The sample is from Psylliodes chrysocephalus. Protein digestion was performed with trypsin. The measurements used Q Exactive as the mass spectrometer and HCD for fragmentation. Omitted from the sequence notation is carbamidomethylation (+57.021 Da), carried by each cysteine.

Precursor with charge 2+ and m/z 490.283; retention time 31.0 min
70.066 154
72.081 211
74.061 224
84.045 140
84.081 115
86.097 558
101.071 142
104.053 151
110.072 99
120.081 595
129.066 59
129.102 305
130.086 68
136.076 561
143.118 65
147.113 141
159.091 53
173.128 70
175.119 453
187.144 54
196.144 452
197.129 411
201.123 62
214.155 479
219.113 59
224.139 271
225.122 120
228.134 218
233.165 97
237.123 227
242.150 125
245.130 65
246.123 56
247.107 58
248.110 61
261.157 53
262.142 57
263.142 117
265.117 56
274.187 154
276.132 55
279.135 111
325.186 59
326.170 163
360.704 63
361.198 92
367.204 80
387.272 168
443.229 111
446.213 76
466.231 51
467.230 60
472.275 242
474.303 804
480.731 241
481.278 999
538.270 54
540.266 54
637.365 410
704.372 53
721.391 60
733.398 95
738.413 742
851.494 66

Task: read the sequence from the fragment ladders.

Converting the precursor at m/z 490.283 (2+) to neutral mass gives 978.551 Da.

y ladder, starting at 19.018 for water plus a proton, read from the C-terminus:
y1 175.119: +156.101 = R
y2 274.187: +99.068 = V
y3 387.272: +113.085 = L/I
y4 474.303: +87.031 = S
y5 637.365: +163.062 = Y
y6 738.413: +101.048 = T
y7 851.494: +113.081 = L/I
What is left from the last y ion to MH+: 128.06 = Q

The matched sequence, QLTYSLVR, has a theoretical mass of 978.550 Da. Caveat: nothing in these steps tells L from I.

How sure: high, 99%
Annotated peaks: 481.278: parent-H2O(2+) | 474.303: y4 | 738.413: y6 | 136.076: imm(Y) | 86.097: imm(L/I) | 214.155: a2 | 175.119: y1 | 637.365: y5 | 224.139: b2-H2O | 237.123: int TY-CO | 74.061: imm(T) | 72.081: imm(V) | 387.272: y3 | 326.170: b3-NH3 | 274.187: y2 | 101.071: a1 | 84.045: imm(Q-NH3) | 242.150: b2 | 225.122: b2-NH3 | 361.198: y6-NH3(2+) | 173.128: int SL-CO | 851.494: y7 | 360.704: y6-H2O(2+) | 201.123: int SL | 721.391: y6-NH3 | 325.186: b3-H2O | 247.107: int TY-H2O | 265.117: int TY